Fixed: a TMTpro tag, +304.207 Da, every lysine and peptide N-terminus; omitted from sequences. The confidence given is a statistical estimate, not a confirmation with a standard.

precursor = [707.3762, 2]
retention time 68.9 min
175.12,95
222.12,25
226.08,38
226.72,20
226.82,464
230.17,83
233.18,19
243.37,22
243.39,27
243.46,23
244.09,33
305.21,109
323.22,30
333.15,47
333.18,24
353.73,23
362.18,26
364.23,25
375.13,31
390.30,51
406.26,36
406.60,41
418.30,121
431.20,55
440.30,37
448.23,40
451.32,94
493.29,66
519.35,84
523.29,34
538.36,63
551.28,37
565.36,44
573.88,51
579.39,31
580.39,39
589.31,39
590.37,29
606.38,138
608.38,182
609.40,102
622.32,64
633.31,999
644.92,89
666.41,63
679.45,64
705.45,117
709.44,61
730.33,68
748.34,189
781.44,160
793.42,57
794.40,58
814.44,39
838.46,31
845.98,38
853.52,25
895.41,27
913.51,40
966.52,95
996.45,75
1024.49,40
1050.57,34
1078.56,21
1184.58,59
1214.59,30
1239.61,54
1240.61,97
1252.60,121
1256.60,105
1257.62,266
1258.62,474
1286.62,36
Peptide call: LTFN(deam)GQWSR
ID confidence: near certain
Modified residues: deamidation on N4; Error: +0.4 ppm; Bond coverage: 7 of 8; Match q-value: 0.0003; Precursor neutral mass: 1412.738 Da; Order not fixed by the main ion series: W7-S8
Peak annotations: 175.12: y(1), 448.23: y(3), 633.31: y(5), 748.34: y(6), 895.41: y(7), 996.45: y(8), 418.30: b(1), 519.35: b(2), 666.41: b(3), 781.44: b(4), 838.46: b(5), 966.52: b(6), 431.20: y(3)-NH3, 730.33: y(6)-H2O, 390.30: a(1), 305.21: whole tag

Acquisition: The proteins were cleaved with trypsin. Instrument | Orbitrap Fusion Lumos.